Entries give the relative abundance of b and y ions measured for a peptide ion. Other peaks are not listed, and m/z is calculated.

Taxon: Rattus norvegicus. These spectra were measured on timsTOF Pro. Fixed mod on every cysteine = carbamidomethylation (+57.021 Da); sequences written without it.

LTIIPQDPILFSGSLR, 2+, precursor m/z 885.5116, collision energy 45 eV
328.2231; 100 b3
432.2565; 65 y4
441.3072; 74 b4
519.2885; 35 y5
666.3569; 43 y6
779.4410; 45 y7
892.5251; 48 y8
989.5778; 8 y9
991.5823; 36 b9
1104.6047; 27 y10
1232.6633; 29 y11
1329.7162; 33 y12

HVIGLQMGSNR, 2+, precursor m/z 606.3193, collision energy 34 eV
237.1346; 31 b2
350.2187; 46 b3
407.2401; 44 b4
520.3242; 44 b5
564.2559; 37 y5
648.3828; 36 b6
692.3145; 25 y6
805.3985; 28 y7
862.4200; 39 y8
975.5040; 100 y9
1074.5724; 17 y10

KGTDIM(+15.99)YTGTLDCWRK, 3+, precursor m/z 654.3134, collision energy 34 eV
325.1656; 38 y4^2+
331.6625; 42 b6^2+
402.1983; 71 b4
489.2932; 52 y3
489.7449; 62 y7^2+
492.2288; 100 b9^2+
515.2824; 35 b5
649.3239; 39 y4
650.3112; 46 y10^2+
662.3178; 34 b6
764.3508; 35 y5
780.3709; 57 y12^2+
825.3811; 29 b7
877.4349; 33 y6
907.9136; 44 b15^2+
916.9189; 19 y15^2+
978.4825; 20 y7
1035.5040; 35 y8
1084.4979; 21 b10

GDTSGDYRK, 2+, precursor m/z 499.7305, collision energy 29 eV
466.2773; 100 y3
581.3042; 21 y4
638.3256; 66 y5
725.3577; 40 y6
826.4053; 27 y7

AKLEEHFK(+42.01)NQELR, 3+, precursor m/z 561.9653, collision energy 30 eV
200.1394; 7 b2
288.2030; 21 y2
313.2234; 10 b3
417.2456; 29 y3
442.2660; 21 b4
513.2744; 28 b8^2+
545.3042; 9 y4
557.2936; 26 y8^2+
571.3086; 12 b5
621.8149; 18 y9^2+
659.3471; 35 y5
686.3362; 21 y10^2+
698.8464; 17 b11^2+
708.3675; 21 b6
742.8782; 100 y11^2+
755.3884; 21 b12^2+
806.9257; 10 y12^2+
829.4526; 29 y6
855.4359; 6 b7
976.5211; 18 y7
1113.5800; 13 y8
1242.6226; 24 y9